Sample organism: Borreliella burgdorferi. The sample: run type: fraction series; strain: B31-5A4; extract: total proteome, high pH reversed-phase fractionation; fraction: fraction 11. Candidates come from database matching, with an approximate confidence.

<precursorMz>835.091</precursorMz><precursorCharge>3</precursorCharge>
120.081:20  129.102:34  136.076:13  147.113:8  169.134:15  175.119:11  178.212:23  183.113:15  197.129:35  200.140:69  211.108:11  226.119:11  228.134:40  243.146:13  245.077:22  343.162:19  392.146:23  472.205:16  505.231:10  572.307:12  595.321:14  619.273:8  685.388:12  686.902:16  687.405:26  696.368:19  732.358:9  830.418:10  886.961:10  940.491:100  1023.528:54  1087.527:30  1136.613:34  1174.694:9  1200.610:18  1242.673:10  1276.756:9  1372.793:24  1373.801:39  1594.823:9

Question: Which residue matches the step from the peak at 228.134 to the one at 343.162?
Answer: Spacing 115.028 -> aspartate (D), residue mass 115.027.

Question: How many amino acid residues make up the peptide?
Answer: Its length is 21 residues.

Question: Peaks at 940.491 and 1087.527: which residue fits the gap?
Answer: A residue mass of 147.035, that of methionine (M) with oxidation, matches the observed gap of 147.036.

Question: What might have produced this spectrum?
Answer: NLDEFILSENKIM(ox)PFTSFSVR
Estimated probability: 99%

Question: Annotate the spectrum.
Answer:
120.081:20 [immonium F]  129.102:34 [unassigned]  136.076:13 [unassigned]  147.113:8 [unassigned]  169.134:15 [unassigned]  175.119:11 [y1]  178.212:23 [unassigned]  183.113:15 [unassigned]  197.129:35 [unassigned]  200.140:69 [a2]  211.108:11 [b2-NH3]  226.119:11 [unassigned]  228.134:40 [b2]  243.146:13 [internal NK]  245.077:22 [internal DE]  343.162:19 [b3]  392.146:23 [internal DEF]  472.205:16 [b4]  505.231:10 [internal LDEF]  572.307:12 [unassigned]  595.321:14 [y5]  619.273:8 [b5]  685.388:12 [unassigned]  686.902:16 [unassigned]  687.405:26 [unassigned]  696.368:19 [y6]  732.358:9 [b6]  830.418:10 [unassigned]  886.961:10 [unassigned]  940.491:100 [y8]  1023.528:54 [y9-CH4SO]  1087.527:30 [y9]  1136.613:34 [y10-CH4SO]  1174.694:9 [unassigned]  1200.610:18 [y10]  1242.673:10 [unassigned]  1276.756:9 [unassigned]  1372.793:24 [unassigned]  1373.801:39 [unassigned]  1594.823:9 [y14-CH4SO]

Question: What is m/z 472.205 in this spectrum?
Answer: The peak at m/z 472.205 is the ion b4, which here means the first 4 residues (NLDE), charge 1+.